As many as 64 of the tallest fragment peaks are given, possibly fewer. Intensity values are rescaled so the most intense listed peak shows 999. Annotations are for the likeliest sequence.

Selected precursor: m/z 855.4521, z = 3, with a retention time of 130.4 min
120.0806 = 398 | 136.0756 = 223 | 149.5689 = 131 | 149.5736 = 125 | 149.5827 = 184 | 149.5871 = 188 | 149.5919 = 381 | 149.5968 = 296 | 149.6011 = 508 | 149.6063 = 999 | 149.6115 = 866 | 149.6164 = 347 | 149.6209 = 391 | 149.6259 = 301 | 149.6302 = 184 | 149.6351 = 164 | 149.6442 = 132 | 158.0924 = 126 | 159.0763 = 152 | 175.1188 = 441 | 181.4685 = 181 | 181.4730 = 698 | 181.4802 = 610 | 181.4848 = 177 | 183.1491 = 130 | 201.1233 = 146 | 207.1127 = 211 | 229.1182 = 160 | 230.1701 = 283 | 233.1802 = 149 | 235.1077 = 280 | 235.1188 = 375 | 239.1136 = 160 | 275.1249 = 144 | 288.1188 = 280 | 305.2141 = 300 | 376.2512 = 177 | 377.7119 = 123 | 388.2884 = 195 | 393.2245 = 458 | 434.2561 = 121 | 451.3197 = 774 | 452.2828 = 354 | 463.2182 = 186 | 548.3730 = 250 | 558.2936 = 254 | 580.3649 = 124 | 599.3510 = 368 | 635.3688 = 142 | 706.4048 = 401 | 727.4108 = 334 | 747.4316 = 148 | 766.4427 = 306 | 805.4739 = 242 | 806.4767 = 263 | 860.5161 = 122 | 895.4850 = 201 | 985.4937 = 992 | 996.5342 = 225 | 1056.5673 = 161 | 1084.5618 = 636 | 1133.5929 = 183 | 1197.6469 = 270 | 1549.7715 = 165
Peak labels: 120.0806 imm. F, 305.2141 whole tag, 451.3197 y1, 452.2828 b1, 558.2936 y6-18^2+, 580.3649 y2, 599.3510 b2, 727.4108 b3, 766.4427 y3, 895.4850 y4, 985.4937 b5, 996.5342 y5, 1056.5673 a6, 1084.5618 b6, 1133.5929 y6, 1197.6469 b7
Top hit: (+304.21)-FFQEEVIPHHTEWEK(+304.21) (confidence 0.99)
PTMs: a TMTpro tag on the N-terminus and a TMTpro tag on K15
Precursor error: -0.5 ppm
Bonds covered: 12 of 14
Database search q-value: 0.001
Source protein: Long-chain specific acyl-CoA dehydrogenase, mitochondrial (Acadl, P51174)
Organism: Mus musculus
Neutral mass: 2563.334 Da
Order not fixed by the main ion series: P8-H9

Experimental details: Species in the dataset: Homo sapiens and Mus musculus. The sample: run type: fraction series; material: hippocampus; tmt channels: wild type and Crbn knockout mice (4 each); fraction: 10. enzyme=trypsin. Run on Orbitrap Eclipse, fragmented with HCD.